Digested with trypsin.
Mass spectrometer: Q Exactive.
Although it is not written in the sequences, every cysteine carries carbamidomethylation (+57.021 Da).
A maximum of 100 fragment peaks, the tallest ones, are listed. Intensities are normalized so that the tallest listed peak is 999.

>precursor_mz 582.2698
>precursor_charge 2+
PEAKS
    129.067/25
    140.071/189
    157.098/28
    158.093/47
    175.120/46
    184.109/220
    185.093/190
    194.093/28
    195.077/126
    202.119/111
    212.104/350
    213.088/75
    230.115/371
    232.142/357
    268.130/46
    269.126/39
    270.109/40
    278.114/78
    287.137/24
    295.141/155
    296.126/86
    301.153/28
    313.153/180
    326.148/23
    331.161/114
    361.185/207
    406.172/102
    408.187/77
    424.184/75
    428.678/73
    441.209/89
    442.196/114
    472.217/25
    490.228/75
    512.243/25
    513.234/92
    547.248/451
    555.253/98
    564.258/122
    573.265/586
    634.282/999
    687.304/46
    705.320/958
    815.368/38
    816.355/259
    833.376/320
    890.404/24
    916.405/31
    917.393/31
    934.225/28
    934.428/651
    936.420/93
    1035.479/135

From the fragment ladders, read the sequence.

The precursor ion at m/z 582.2698 carries charge 2+, so its neutral mass is 1162.525 Da.

y ladder, starting at 19.018 for water plus a proton, read from the C-terminus:
y1 175.120: +156.102 = R
y2 232.142: +57.022 = G
y3 361.185: +129.043 = E
y4 490.228: +129.043 = E
y5 547.248: +57.020 = G
y6 634.282: +87.034 = S
y7 705.320: +71.038 = A
y8 833.376: +128.056 = Q
y9 934.428: +101.052 = T
y10 1035.479: +101.051 = T
MH+ minus the last y ion: 128.05 = Q

For the b series, read from the N-terminus and start from a proton (1.007):
b2 230.115: +229.108 = a mass that would fit Q + T
b3 331.161: +101.046 = T

For the matched peptide, QTTQASGEEGR, the calculated mass is 1162.521 Da.

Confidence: 0.99
Peak labels: 175.12: y(1) | 232.14: y(2) | 361.19: y(3) | 490.23: y(4) | 547.25: y(5) | 634.28: y(6) | 705.32: y(7) | 833.38: y(8) | 934.43: y(9) | 1035.48: y(10) | 230.12: b(2) | 331.16: b(3) | 158.09: y(1)-NH3 | 472.22: y(4)-H2O | 687.30: y(7)-H2O | 815.37: y(8)-H2O | 816.36: y(8)-NH3 | 408.19: y(8)-H2O 2+ | 917.39: y(9)-NH3 | 212.10: b(2)-H2O | 213.09: b(2)-NH3 | 313.15: b(3)-H2O | 441.21: b(4)-H2O | 442.20: b(4)-NH3 | 513.23: b(5)-NH3 | 202.12: a(2) | 573.27: p-H2O 2+ | 269.13: QAS-H2O internal | 287.14: QAS internal | 301.15: TQA internal